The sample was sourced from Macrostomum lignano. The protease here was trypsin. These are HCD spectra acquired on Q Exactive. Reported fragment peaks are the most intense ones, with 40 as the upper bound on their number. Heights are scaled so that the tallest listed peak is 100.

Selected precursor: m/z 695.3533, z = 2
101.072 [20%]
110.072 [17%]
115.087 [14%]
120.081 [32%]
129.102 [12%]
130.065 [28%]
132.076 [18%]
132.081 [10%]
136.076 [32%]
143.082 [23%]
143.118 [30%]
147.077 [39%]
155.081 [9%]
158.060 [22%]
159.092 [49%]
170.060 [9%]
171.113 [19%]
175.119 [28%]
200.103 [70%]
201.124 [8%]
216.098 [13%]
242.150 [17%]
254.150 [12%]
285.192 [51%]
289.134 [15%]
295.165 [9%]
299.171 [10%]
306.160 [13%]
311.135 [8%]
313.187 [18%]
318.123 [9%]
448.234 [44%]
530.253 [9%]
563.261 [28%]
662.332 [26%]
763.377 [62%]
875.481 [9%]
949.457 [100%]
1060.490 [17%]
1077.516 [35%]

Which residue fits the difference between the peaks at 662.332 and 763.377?
It works out to 101.045, which fits threonine (T) (residue mass 101.048).

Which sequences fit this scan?
AAGLQWTVDLC[+57.0215]R (0.99)

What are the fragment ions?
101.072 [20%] [imm. Q]
110.072 [17%] [?]
115.087 [14%] [a2]
120.081 [32%] [?]
129.102 [12%] [?]
130.065 [28%] [?]
132.076 [18%] [?]
132.081 [10%] [?]
136.076 [32%] [?]
143.082 [23%] [b2]
143.118 [30%] [internal-GL-CO]
147.077 [39%] [?]
155.081 [9%] [?]
158.060 [22%] [?]
159.092 [49%] [imm. W]
170.060 [9%] [?]
171.113 [19%] [internal-GL]
175.119 [28%] [y1]
200.103 [70%] [b3]
201.124 [8%] [internal-TV]
216.098 [13%] [?]
242.150 [17%] [internal-LQ]
254.150 [12%] [?]
285.192 [51%] [a4]
289.134 [15%] [?]
295.165 [9%] [?]
299.171 [10%] [internal-GLQ]
306.160 [13%] [?]
311.135 [8%] [?]
313.187 [18%] [b4]
318.123 [9%] [y2-NH3]
448.234 [44%] [y3]
530.253 [9%] [y8-H2O^2]
563.261 [28%] [y4]
662.332 [26%] [y5]
763.377 [62%] [y6]
875.481 [9%] [?]
949.457 [100%] [y7]
1060.490 [17%] [y8-NH3]
1077.516 [35%] [y8]